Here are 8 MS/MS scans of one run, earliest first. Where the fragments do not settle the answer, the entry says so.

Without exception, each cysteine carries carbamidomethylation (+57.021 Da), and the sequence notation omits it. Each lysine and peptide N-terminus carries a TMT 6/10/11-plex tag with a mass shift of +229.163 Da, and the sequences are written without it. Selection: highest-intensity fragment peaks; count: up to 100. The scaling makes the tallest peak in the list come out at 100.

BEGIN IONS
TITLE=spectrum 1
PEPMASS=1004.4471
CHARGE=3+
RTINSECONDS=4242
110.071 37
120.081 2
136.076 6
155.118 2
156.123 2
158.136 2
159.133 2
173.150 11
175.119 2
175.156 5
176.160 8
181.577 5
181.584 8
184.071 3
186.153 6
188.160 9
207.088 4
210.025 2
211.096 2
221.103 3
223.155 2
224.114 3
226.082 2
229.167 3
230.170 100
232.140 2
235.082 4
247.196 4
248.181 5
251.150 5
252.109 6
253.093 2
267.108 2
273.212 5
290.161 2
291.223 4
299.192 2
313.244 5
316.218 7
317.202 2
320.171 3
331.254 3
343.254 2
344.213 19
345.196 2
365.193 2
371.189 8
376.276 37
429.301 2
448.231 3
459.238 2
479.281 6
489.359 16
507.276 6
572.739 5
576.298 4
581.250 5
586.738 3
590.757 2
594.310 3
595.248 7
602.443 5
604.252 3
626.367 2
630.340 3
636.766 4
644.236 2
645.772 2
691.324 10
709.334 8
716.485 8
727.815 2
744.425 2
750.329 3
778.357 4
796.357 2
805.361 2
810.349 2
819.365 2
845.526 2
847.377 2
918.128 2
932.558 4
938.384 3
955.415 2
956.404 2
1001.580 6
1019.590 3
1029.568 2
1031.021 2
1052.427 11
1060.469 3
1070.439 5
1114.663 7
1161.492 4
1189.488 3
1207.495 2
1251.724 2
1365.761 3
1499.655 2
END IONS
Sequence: NYSDS(ph)CNHM(ox)INHIS(ph)SENIIK at M+1
Reliability: fairly confident, 95%
Other contenders: none in contention
Calculated monoisotopic mass: 3009.3169 Da | Matched intensity: 61% | Protein match: Vacuolar protein sorting-associated protein 9, putative (PF3D7_0815800, Q8IAZ5) | Organism: Plasmodium falciparum
Interpreted peaks: y1+ at 376.276; y2+ at 489.359; y3+ at 602.443; y4+ at 716.485; y5+ at 845.526; y6+ at 932.558; b1+ at 344.213; b2+ at 507.276; b3+ at 594.310; b4+ at 709.334; b8++ at 644.236; y7-H3PO4+ at 1001.580; y8-H3PO4+ at 1114.663; y9-H3PO4+ at 1251.724; y9-H3PO4++ at 626.367; y10-H3PO4+ at 1365.761; b3-H2O+ at 576.298; b4-H2O+ at 691.324; b5-H3PO4+ at 778.357; b6-H3PO4+ at 938.384; b7-H3PO4+ at 1052.427; b8-H3PO4+ at 1189.488; b8-H3PO4++ at 595.248; a1+ at 316.218; a2+ at 479.281; internal HI-CO at 223.155; internal NH-CO at 224.114; internal HI at 251.150; internal NH at 252.109; internal INH at 365.193; imm H at 110.071; imm Y at 136.076; whole tag at 230.170

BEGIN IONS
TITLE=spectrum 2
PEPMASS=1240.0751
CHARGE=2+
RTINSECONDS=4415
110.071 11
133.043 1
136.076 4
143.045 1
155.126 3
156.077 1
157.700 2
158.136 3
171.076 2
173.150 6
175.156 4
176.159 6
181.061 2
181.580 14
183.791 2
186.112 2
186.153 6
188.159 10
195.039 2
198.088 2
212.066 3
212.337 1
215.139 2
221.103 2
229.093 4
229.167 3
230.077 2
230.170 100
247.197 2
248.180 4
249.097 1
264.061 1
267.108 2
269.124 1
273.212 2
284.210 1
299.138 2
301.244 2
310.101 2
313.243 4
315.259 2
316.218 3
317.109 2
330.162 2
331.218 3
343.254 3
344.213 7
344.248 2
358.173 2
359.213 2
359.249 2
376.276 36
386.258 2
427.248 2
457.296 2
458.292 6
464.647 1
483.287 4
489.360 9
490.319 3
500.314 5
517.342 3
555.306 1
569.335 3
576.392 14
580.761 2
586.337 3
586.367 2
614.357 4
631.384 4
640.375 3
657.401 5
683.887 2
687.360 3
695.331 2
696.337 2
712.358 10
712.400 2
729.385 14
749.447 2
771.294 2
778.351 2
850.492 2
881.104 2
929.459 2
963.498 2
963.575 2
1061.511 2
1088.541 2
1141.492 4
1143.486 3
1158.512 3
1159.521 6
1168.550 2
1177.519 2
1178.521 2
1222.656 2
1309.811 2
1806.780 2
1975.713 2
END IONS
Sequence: NRNDMS(ph)NDEMLTGDSIK at M+1
Reliability: fairly confident, 90%
Other contenders: none in contention
Calculated monoisotopic mass: 2477.1333 Da | Matched intensity: 49% | Protein match: WD repeat-containing protein, putative (PF3D7_1228800, Q8I5D0) | Organism: Plasmodium falciparum
Interpreted peaks: y1+ at 376.276; y2+ at 489.360; y3+ at 576.392; y9+ at 1222.656; b1+ at 344.213; b2+ at 500.314; b3+ at 614.357; b4+ at 729.385; y1-NH3+ at 359.249; b2-NH3+ at 483.287; b4-NH3+ at 712.358; b8-H3PO4+ at 1158.512; a1+ at 316.218; a3+ at 586.367; whole tag at 230.170; b8-H3PO4+ 13C at 1159.521

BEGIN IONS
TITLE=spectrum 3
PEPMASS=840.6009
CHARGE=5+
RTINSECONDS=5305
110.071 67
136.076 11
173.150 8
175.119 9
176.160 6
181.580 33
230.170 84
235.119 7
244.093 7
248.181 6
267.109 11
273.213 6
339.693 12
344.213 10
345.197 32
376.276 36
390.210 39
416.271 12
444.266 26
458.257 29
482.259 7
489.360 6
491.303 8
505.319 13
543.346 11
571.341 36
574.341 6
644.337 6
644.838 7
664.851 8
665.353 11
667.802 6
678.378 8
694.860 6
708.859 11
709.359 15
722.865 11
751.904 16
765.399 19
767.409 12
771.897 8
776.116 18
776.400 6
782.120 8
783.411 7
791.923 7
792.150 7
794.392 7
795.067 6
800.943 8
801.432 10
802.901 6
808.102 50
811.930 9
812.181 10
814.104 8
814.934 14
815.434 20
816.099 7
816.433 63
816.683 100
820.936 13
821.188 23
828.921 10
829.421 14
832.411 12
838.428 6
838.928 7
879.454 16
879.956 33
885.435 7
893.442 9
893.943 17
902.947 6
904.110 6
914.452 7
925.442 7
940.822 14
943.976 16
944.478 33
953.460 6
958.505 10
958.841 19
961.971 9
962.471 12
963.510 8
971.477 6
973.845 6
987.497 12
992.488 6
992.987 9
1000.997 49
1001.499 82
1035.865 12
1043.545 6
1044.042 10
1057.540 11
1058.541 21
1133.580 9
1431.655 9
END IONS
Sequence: NNIPQGYRDELVEENIHENVDM(ox)LQNRCS(ph)EK at M+1
Reliability: confident, 98%
Other contenders: none in contention
Calculated monoisotopic mass: 4196.9662 Da | Matched intensity: 40% | Protein match: GYF domain-containing protein (PF3D7_0604500, C6KSP3) | Organism: Plasmodium falciparum
Interpreted peaks: y1+ at 376.276; y2+ at 505.319; b1+ at 344.213; b2+ at 458.257; b3+ at 571.341; b9++ at 644.337; b10++ at 708.859; b11++ at 765.399; b12++ at 814.934; b13++ at 879.454; b14++ at 943.976; b15++ at 1000.997; b16++ at 1057.540; y3-H3PO4+ at 574.341; y13-H3PO4++ at 925.442; b15-NH3++ at 992.488; a3+ at 543.346; imm H at 110.071; imm Y at 136.076; whole tag at 230.170; b9++ 13C at 644.838; b10++ 13C at 709.359; b12++ 13C at 815.434; b13++ 13C at 879.956; b14++ 13C at 944.478; b15-NH3++ 13C at 992.987; b15++ 13C at 1001.499

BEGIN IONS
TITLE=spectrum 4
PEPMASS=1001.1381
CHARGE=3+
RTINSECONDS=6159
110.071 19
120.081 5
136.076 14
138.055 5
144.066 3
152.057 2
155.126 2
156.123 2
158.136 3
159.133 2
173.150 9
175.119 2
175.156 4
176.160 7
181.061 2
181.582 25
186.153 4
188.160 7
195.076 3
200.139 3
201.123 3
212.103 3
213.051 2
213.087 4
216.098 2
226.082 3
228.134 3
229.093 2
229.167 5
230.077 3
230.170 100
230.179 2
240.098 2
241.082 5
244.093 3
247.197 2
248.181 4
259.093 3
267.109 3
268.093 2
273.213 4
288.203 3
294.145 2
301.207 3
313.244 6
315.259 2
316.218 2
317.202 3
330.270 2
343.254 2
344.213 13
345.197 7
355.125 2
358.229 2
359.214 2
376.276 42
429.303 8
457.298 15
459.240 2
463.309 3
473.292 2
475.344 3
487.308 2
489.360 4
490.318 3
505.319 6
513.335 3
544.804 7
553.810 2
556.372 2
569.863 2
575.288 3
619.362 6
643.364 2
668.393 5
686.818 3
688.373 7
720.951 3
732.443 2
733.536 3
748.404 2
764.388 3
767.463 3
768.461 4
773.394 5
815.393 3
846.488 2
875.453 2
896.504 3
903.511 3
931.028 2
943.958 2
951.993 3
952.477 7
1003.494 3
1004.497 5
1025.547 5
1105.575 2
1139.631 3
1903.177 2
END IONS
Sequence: NIPNVEEINS(ph)M(ox)DDVEENINEK at M+2
Reliability: confident, 98%
Other contenders: none in contention
Calculated monoisotopic mass: 2998.3884 Da | Matched intensity: 40% | Protein match: Uncharacterized protein (PF3D7_1405000, Q8IM44) | Organism: Plasmodium falciparum
Interpreted peaks: y1+ at 376.276; y2+ at 505.319; y3+ at 619.362; y4+ at 732.443; y5+ at 846.488; b1+ at 344.213; b2+ at 457.298; b4+ at 668.393; b5+ at 767.463; b6+ at 896.504; b7+ at 1025.547; y2-H2O+ at 487.308; a1+ at 316.218; a2+ at 429.303; whole tag at 230.170; b5+ 13C at 768.461

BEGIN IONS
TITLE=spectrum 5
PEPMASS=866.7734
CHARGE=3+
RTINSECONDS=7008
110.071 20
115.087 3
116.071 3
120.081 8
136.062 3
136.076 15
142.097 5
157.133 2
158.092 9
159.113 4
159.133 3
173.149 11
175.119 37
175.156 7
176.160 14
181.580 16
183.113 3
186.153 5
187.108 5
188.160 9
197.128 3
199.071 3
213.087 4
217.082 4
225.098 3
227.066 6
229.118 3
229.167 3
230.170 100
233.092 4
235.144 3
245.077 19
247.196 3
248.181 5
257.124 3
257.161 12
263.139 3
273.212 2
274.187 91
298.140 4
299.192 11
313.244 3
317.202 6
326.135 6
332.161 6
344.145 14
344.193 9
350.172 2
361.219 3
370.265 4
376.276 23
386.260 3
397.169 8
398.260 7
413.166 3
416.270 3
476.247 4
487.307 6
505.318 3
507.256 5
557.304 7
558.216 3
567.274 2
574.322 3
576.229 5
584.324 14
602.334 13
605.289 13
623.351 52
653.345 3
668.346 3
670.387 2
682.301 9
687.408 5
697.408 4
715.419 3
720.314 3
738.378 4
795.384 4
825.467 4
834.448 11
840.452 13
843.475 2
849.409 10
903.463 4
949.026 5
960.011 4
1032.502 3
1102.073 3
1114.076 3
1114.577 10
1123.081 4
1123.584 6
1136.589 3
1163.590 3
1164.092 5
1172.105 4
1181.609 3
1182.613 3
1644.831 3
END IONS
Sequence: S(ph)VADIQQLEEKVDESDVR
Reliability: confident, 99%
Other contenders: none in contention
Calculated monoisotopic mass: 2597.2991 Da | Matched intensity: 42% | Protein match: Calmodulin (PF3D7_1246400, Q8I4W8) | Organism: Plasmodium falciparum
Interpreted peaks: y1+ at 175.119; y2+ at 274.187; y4+ at 476.247; y5+ at 605.289; y6+ at 720.314; y9++ at 653.345; b1+ at 397.169; b3+ at 567.274; b4+ at 682.301; b5+ at 795.384; y1-NH3+ at 158.092; y2-NH3+ at 257.161; b2-H3PO4+ at 398.260; b4-H3PO4+ at 584.324; b5-H3PO4+ at 697.408; b6-H3PO4+ at 825.467; b16-H3PO4++ at 1114.076; internal VDE-H2O at 326.135; internal VDE at 344.145; internal EEKV at 715.419; whole tag at 230.170

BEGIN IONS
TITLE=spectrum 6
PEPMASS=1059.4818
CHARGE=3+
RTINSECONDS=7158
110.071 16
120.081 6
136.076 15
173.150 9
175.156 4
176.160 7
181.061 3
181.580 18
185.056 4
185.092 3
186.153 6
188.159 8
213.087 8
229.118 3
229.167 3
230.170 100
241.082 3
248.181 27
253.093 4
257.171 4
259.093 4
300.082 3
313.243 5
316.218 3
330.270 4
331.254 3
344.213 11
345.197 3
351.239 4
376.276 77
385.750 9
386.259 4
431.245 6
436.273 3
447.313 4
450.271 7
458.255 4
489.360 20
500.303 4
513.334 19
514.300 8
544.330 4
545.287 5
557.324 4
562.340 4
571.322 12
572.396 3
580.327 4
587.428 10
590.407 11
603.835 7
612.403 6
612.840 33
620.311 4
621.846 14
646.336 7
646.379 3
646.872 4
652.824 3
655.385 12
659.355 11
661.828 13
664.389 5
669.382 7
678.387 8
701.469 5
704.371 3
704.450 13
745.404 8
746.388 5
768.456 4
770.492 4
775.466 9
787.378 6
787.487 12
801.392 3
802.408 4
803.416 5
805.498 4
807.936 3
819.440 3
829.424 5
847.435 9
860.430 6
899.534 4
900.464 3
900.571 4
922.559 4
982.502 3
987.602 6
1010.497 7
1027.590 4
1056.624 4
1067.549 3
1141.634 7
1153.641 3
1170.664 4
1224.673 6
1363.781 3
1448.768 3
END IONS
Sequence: KNS(ph)EQNTIY(ph)NNS(ph)SIT(ph)NTIK
Reliability: tentative, 55%
Other contenders: KNS(ph)EQNTIY(ph)NNS(ph)S(ph)ITNTIK, doubtful, 25%
Localization is not certain.
Protein match: CCAAT-box DNA binding protein subunit B (PF3D7_0618000, C6KT20) | Organism: Plasmodium falciparum
Interpreted peaks for the leading candidate: y1+ at 376.276; y2+ at 489.360; y3+ at 590.407; y4+ at 704.450; b1+ at 587.428; b2+ at 701.469; b2++ at 351.239; b6++ at 620.311; y3-H2O+ at 572.396; y4-NH3++ at 344.213; y5-H3PO4+ at 787.487; y6-H3PO4+ at 900.571; y7-H3PO4+ at 987.602; b3-H3PO4+ at 770.492; b3-H3PO4++ at 385.750; b4-H3PO4+ at 899.534; b4-H3PO4++ at 450.271; b5-H3PO4+ at 1027.590; b5-H3PO4++ at 514.300; b6-H3PO4+ at 1141.634; b6-H3PO4++ at 571.322; b7-H3PO4++ at 621.846; b7-H2O++ at 661.828; b8-H3PO4++ at 678.387; imm Y at 136.076; whole tag at 230.170

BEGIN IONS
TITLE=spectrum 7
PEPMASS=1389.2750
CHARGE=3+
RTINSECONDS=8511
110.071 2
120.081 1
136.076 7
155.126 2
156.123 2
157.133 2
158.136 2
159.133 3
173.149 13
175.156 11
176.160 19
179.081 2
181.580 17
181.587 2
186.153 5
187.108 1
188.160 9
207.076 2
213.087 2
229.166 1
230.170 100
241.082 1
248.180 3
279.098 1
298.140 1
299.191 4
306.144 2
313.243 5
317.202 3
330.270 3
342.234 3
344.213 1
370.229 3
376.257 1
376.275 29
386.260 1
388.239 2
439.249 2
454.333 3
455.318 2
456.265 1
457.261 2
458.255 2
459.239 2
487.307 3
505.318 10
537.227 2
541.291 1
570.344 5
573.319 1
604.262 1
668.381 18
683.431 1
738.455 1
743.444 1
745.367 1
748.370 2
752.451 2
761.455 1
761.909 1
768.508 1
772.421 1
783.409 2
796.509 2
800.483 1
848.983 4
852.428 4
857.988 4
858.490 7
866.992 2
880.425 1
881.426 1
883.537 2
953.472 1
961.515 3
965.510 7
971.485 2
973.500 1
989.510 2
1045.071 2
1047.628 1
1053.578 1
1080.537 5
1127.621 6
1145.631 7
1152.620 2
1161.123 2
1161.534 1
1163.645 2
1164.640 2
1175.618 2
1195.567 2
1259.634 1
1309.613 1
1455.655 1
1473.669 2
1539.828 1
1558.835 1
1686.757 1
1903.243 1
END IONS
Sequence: SAS(ph)KSFDKPDIY(ph)DVDY(ph)NDDIS(ph)DYEK
Reliability: leaning, 70%
Other contenders: SASKS(ph)FDKPDIY(ph)DVDY(ph)NDDIS(ph)DYEK, doubtful, 10%; S(ph)ASKSFDKPDIY(ph)DVDY(ph)NDDIS(ph)DYEK, doubtful, 10%
Localization is not certain.
Protein match: peptidylprolyl isomerase (PF3D7_0812500, Q8IAW1) | Organism: Plasmodium falciparum
Interpreted peaks for the leading candidate: y1+ at 376.275; y2+ at 505.318; y3+ at 668.381; y4+ at 783.409; b1+ at 317.202; b2+ at 388.239; y2-H2O+ at 487.307; y5-H3PO4+ at 852.428; y6-H3PO4+ at 965.510; y7-H3PO4+ at 1080.537; y8-H3PO4+ at 1195.567; y9-H3PO4+ at 1309.613; b2-H2O+ at 370.229; b3-H3PO4+ at 457.261; b3-H2O+ at 537.227; b7-H3PO4+ at 1163.645; b10-H3PO4++ at 866.992; internal DKP at 570.344; internal KPDI at 683.431; imm F at 120.081; imm Y at 136.076; whole tag at 230.170; b7-H3PO4+ 13C at 1164.640

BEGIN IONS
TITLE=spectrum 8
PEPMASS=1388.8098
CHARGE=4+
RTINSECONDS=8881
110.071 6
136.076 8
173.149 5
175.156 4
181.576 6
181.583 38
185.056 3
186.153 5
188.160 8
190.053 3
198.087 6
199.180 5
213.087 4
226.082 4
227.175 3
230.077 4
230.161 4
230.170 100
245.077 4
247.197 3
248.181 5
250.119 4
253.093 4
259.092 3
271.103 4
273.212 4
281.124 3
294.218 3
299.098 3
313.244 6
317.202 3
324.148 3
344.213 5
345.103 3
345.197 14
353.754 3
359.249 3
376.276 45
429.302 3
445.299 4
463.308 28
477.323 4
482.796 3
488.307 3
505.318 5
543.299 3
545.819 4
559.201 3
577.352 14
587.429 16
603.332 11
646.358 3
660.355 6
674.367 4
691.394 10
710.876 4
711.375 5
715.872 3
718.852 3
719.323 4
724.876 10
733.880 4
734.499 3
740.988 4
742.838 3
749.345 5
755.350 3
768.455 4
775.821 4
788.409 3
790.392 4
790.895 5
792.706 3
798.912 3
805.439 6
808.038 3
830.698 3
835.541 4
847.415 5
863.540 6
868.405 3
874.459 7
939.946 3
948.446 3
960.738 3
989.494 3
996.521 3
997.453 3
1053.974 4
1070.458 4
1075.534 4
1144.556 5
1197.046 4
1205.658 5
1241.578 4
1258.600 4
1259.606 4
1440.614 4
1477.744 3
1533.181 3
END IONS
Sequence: KFETGS(ph)DNEMNSDDNM(ox)MVDDDNVLLIDENY(ph)NS(ph)SNS(ph)NNNSK
Reliability: doubtful, 35%
Other contenders: KFETGS(ph)DNEMNS(ph)DDNM(ox)MVDDDNVLLIDENYNS(ph)SNS(ph)NNNSK, doubtful, 10%; KFETGS(ph)DNEMNSDDNM(ox)MVDDDNVLLIDENY(ph)NS(ph)S(ph)NSNNNSK, doubtful, 10%; KFETGS(ph)DNEMNSDDNM(ox)MVDDDNVLLIDENYNS(ph)S(ph)NS(ph)NNNSK, doubtful, 10%
Localization is not certain.
Interpreted peaks for the leading candidate: y1+ at 376.276; y2+ at 463.308; y3+ at 577.352; y4+ at 691.394; y5+ at 805.439; b1+ at 587.429; b1++ at 294.218; b2+ at 734.499; b3+ at 863.540; b4++ at 482.796; y1-NH3+ at 359.249; y2-H2O+ at 445.299; y4-NH3+ at 674.367; y5-NH3+ at 788.409; y6-H3PO4+ at 874.459; y8-H3PO4+ at 1075.534; b6-H3PO4++ at 545.819; b7-H3PO4+ at 1205.658; b7-H3PO4++ at 603.332; b8-H3PO4++ at 660.355; b9-H3PO4++ at 724.876; b10-H3PO4++ at 790.392; b11-H3PO4++ at 847.415; b13-H3PO4++ at 948.446; a3+ at 835.541; internal DDN at 345.103; imm Y at 136.076; whole tag at 230.170; b10-H3PO4++ 13C at 790.895

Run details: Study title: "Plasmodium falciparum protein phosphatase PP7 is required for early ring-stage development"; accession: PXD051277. This one is from Plasmodium falciparum 3D7. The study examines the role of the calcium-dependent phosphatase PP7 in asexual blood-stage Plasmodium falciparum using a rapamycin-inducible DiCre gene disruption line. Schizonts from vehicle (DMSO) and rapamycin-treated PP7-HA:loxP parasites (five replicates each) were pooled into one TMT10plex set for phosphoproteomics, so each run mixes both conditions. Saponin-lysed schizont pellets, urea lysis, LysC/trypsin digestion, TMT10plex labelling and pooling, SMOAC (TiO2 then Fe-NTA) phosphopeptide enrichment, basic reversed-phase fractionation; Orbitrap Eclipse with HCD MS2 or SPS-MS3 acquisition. The sample: strain: 3D7 DiCre PP7-HA:loxP; material: schizonts (saponin-lysed parasite pellet); medium: RPMI 1640 with Albumax II in human erythrocytes; extract: SMOAC phosphopeptide enrichment, basic reversed-phase fractionation; tmt channels: vehicle (DMSO) vs rapamycin-induced PP7 disruption, 5 each; fraction: fraction 4. Cleavage enzyme: trypsin. Acquired on Orbitrap Eclipse with HCD.